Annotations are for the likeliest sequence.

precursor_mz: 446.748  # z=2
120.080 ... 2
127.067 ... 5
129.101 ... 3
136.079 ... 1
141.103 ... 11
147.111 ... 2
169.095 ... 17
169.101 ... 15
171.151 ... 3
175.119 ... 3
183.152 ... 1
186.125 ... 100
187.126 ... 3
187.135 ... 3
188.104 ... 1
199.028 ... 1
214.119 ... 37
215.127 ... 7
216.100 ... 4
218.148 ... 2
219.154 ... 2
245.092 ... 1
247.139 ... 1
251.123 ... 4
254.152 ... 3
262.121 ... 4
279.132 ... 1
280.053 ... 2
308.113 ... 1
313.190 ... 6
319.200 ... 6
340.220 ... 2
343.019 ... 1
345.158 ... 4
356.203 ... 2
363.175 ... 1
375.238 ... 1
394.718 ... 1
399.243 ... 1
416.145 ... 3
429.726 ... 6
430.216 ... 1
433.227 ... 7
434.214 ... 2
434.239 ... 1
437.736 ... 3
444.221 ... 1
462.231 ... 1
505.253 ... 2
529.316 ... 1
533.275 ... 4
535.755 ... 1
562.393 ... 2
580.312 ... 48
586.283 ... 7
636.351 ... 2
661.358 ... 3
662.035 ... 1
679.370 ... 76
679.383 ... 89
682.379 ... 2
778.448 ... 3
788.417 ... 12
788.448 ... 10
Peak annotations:
- y1, 147.11
- y2, 218.15
- y3, 319.20
- y4, 433.23
- y5, 580.31
- y6, 679.38
- y7, 778.45
- b2, 214.12
- b3, 313.19
- y1-H2O, 129.10
- y6-H2O, 661.36
- a2, 186.13
- parent-H2O++, 437.74
- internal NT-CO, 188.10
- internal NT, 216.10
- internal FN, 262.12
- internal VFNT, 462.23
- imm. F, 120.08
- a2 M+1, 187.13
- b2 M+1, 215.13
Best match: NVVFNTAK (prob. 99%)
Mods: none | Calculated mass: 891.4814 Da | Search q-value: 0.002 | Residues whose order the peaks leave open: none

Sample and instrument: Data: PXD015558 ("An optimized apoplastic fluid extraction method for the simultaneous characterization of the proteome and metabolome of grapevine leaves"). Sample origin: Vitis vinifera. Conditions of this sample: material: leaf apoplastic fluid; extract: apoplastic proteins, methanol/ammonium acetate precipitated, in-gel trypsin digest. Proteins were digested with trypsin. The instrument used was TripleTOF 6600.